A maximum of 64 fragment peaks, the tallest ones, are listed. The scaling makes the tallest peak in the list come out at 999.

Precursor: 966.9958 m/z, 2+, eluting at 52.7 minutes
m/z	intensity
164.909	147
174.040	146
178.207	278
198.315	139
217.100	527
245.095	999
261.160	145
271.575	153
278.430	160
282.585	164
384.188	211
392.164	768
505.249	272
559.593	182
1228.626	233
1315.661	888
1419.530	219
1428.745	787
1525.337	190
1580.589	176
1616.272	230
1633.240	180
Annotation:
217.100,a2
245.095,b2
261.160,int(FI)
392.164,b3
505.249,b4
1228.626,y10
1315.661,y11
1428.745,y12
Call: [Acetyl]-AMFILSSESFLQAYKR
Confidence: 35%
Measured neutral mass: 1931.977 Da

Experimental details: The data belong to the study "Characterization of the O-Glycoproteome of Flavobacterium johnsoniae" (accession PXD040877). The sample was sourced from Flavobacterium johnsoniae UW101. Recorded for this sample: strain: UW101; extract: SDS-PAGE gel bands, trypsin digest. Cleaved with trypsin. Spectra were acquired on Orbitrap Fusion Lumos.